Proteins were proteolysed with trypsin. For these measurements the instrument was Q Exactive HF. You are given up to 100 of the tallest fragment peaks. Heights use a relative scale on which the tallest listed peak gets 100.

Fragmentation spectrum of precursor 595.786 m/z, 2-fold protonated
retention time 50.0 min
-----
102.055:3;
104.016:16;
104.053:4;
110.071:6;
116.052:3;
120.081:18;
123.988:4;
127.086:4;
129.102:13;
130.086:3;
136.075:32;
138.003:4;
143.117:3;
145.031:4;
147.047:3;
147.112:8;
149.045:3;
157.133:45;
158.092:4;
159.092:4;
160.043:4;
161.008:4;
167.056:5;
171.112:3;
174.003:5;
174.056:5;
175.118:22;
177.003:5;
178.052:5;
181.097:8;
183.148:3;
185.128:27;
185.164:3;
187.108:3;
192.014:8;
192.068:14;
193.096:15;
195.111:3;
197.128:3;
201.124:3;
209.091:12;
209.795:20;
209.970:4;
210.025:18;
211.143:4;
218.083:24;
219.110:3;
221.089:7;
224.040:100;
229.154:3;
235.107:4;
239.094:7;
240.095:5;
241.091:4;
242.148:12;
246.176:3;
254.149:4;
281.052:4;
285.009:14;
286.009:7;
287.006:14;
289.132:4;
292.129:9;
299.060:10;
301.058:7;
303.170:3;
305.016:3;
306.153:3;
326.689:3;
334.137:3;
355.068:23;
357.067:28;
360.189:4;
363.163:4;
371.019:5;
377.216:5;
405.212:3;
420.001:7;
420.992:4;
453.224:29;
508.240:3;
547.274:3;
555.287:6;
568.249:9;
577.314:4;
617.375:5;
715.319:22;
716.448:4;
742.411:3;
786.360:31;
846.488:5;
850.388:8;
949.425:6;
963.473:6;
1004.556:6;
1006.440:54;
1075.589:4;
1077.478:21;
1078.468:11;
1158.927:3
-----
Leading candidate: LAGYAFDFMR (confidence 0.99)
Molecular formula: C56H79N13O14S
Theoretical neutral mass: 1189.5590 Da
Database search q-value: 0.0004
Residues whose order the peaks leave open: F8-M9
Matched peaks: 104.053 -> imm M, 120.081 -> imm F, 136.075 -> imm Y, 157.133 -> a2, 158.092 -> y1-NH3, 175.118 -> y1, 185.128 -> b2, 242.148 -> b3, 289.132 -> y2-NH3, 292.129 -> internal AGY, 334.137 -> internal AFD, 363.163 -> internal AGYA, 377.216 -> a4, 405.212 -> b4, 453.224 -> y3, 568.249 -> y4, 715.319 -> y5, 786.360 -> y6, 949.425 -> y7, 1006.440 -> y8, 1077.478 -> y9